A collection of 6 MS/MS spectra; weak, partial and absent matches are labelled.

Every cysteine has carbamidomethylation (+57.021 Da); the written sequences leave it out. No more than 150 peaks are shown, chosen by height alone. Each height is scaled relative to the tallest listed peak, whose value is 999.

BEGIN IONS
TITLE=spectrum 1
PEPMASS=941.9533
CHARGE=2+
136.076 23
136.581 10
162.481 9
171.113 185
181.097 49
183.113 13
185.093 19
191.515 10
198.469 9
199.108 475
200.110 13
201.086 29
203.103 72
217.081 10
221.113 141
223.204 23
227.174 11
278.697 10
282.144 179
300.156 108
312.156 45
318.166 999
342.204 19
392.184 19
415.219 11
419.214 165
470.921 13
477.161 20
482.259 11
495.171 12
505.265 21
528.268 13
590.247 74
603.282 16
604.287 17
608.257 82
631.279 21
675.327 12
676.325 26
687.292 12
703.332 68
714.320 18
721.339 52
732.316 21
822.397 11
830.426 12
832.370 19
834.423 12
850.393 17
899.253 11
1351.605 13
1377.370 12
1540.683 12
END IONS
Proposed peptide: LSEYDLIEGMAELTPTT
Estimated probability: 90%
PTMs: none; From protein: Enolase (eno, A0A060HIS3); Protein positions: 401-417
Peak assignments: 318.166: y3, 199.108: internal TP, 171.113: internal TP-CO, 419.214: y4, 221.113: y2, 300.156: y3-H2O, 608.257: b5, 590.247: b5-H2O, 203.103: y2-H2O, 703.332: b6-H2O, 721.339: b6, 181.097: internal TP-H2O, 312.156: b3-H2O, 201.086: internal AE, 136.076: immonium Y, 505.265: internal YDLI, 392.184: internal YDL, 342.204: internal DLI, 1351.605: b12, 183.113: b2-H2O, 200.110: internal TP M+1, 495.171: internal SEYD, 834.423: b7, 227.174: internal LI, 415.219: internal AELT, 217.081: internal SE

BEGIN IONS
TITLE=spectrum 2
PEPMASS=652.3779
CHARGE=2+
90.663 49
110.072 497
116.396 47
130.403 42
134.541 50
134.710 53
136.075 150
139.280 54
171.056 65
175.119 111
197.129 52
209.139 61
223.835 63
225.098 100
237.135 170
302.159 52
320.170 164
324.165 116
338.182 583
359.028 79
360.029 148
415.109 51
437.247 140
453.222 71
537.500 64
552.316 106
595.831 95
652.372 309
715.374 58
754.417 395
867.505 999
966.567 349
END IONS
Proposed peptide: ISHVLSHEILR
Estimated probability: 99%
PTMs: none; From protein: Uncharacterized protein (NVIE_0426, A0A060HN18); Protein positions: 134-144
Peak assignments: 867.505: y7, 338.182: b3, 110.072: immonium H, 754.417: y6, 966.567: y8, 652.372: p^2+, 237.135: internal HV, 320.170: b3-H2O, 437.247: b4, 324.165: internal SHV, 175.119: y1, 552.316: y9^2+, 225.098: internal SH, 595.831: y10^2+, 209.139: internal HV-CO

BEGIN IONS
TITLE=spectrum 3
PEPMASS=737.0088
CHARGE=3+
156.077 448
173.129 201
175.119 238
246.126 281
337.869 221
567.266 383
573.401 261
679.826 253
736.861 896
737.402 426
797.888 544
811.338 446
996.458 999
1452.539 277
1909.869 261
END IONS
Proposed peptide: AGEDEIKFWHGKDEGFMGR
Estimated probability: 90%
PTMs: none; From protein: DUF2203 domain-containing protein (NVIE_006080, A0A060HMK9); Protein positions: 104-122
Peak assignments: 996.458: y9, 797.888: y13^2+, 811.338: y7, 567.266: y5, 175.119: y1

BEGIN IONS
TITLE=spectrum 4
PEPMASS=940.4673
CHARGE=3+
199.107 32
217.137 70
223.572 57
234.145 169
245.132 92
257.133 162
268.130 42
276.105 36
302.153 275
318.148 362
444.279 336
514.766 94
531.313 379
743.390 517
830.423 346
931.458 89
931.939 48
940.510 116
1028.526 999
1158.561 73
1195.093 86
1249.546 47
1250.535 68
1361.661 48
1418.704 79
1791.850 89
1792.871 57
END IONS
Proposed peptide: VAM(ox)LMLEDTRIELMEPTSPDSPISK
Estimated probability: 65%
Other contenders: VAMLM(ox)LEDTRIELMEPTSPDSPISK, 20%
Too few site-determining ions to place the modification firmly.
From protein: Methylmalonyl-CoA epimerase (NVIE_028610, A0A060HPR9); Protein positions: 41-65
Peak assignments (top candidate): 1028.526: y10, 743.390: y7, 531.313: y5, 318.148: b3, 830.423: y8, 444.279: y4, 234.145: y2, 514.766: y10^2+, 245.132: internal LM, 1791.850: b15, 1195.093: y21^2+, 1418.704: b12, 1158.561: b10-H2O, 217.137: internal LM-CO, 199.107: internal PT

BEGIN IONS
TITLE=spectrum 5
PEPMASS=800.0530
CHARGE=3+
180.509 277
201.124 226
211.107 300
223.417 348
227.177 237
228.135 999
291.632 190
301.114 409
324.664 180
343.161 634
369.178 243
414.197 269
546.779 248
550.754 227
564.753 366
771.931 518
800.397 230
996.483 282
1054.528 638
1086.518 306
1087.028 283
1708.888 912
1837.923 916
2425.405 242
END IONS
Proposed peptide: INDAM(ox)EPEARPTVPVMENNVR
Estimated probability: 55%
Other contenders: INDAMEPEARPTVPVM(ox)ENNVR, 35%
Too few site-determining ions to place the modification firmly.
From protein: Thioredoxin domain-containing protein (NVIE_011030, A0A060HQ75); Protein positions: 138-158
Peak assignments (top candidate): 228.135: b2, 1837.923: y16, 1708.888: y15, 343.161: b3, 301.114: internal NDA, 211.107: b2-NH3, 414.197: b4, 201.124: internal TV

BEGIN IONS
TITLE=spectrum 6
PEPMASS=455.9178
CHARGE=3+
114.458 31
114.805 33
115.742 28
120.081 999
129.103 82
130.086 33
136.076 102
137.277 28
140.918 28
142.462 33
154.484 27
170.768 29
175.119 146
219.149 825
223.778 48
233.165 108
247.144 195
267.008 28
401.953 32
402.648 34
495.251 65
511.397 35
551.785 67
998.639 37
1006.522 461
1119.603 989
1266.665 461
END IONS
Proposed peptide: VFINGYGNIGRR
Estimated probability: 90%
PTMs: none; From protein: Putative glyceraldehyde-3-phosphate dehydrogenase, phosphorylating (gap, A0A060HNE8); Protein positions: 36-47
Peak assignments: 120.081: immonium F, 1119.603: y10, 219.149: a2, 1006.522: y9, 1266.665: y11, 247.144: b2, 175.119: y1, 136.076: immonium Y, 495.251: y9-NH3^2+

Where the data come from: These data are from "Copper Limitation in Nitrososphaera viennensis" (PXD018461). The origin of the sample is Nitrososphaera viennensis EN76. Digestion enzyme: trypsin. The instrument used was Q Exactive Plus. The software merged each recognised isotope cluster into one peak at charge 1.